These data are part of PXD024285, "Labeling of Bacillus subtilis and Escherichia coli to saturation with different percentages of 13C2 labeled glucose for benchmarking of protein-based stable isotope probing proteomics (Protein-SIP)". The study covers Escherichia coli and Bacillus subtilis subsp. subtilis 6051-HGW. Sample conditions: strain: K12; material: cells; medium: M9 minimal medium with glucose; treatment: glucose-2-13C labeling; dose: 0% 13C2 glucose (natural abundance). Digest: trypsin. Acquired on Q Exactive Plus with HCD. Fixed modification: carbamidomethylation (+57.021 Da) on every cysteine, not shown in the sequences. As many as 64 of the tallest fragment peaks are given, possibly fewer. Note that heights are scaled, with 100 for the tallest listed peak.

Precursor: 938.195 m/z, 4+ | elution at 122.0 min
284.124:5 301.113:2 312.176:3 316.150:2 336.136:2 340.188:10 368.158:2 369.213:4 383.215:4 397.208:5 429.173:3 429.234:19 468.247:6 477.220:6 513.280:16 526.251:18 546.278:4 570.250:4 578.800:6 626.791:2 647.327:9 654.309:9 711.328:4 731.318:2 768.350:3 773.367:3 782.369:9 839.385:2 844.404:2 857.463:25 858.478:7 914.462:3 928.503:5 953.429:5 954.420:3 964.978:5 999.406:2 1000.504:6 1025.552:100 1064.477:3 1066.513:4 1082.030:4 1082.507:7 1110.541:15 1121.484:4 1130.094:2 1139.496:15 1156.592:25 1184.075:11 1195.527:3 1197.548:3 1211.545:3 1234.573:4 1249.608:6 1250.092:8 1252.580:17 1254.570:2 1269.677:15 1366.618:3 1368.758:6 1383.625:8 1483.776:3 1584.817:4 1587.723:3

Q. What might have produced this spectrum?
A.
  ADPLEQGAGDQGLMFGYATNETDVLMPAPITYAHR (prob. 0.99)

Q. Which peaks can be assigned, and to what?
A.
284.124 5 b3
301.113 2 internal-GDQ
312.176 3 y2
316.150 2 internal-TDV
336.136 2 internal-MFG
340.188 10 internal-PLE
368.158 2 internal-FGY
369.213 4 a4
383.215 4 y3
397.208 5 b4
429.173 3 unknown
429.234 19 y7++
468.247 6 internal-PLEQ
477.220 6 unknown
513.280 16 y9++
526.251 18 b5
546.278 4 y4
570.250 4 unknown
578.800 6 y10++
626.791 2 unknown
647.327 9 y5
654.309 9 b6
711.328 4 b7
731.318 2 unknown
768.350 3 unknown
773.367 3 unknown
782.369 9 b8
839.385 2 b9
844.404 2 unknown
857.463 25 y7
858.478 7 unknown
914.462 3 y16++
928.503 5 y8
953.429 5 unknown
954.420 3 b10
964.978 5 y17++
999.406 2 unknown
1000.504 6 y18++
1025.552 100 y9
1064.477 3 unknown
1066.513 4 unknown
1082.030 4 y19++
1082.507 7 unknown
1110.541 15 y20++
1121.484 4 b12-H2O
1130.094 2 unknown
1139.496 15 b12
1156.592 25 y10
1184.075 11 y21++
1195.527 3 unknown
1197.548 3 unknown
1211.545 3 unknown
1234.573 4 b13-H2O
1249.608 6 unknown
1250.092 8 unknown
1252.580 17 b13
1254.570 2 unknown
1269.677 15 y11
1366.618 3 unknown
1368.758 6 y12
1383.625 8 b14
1483.776 3 y13
1584.817 4 y14
1587.723 3 b16

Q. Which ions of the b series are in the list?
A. b3, b4, b5, b6, b7, b8, b9, b10, b12, b13, b14 and b16.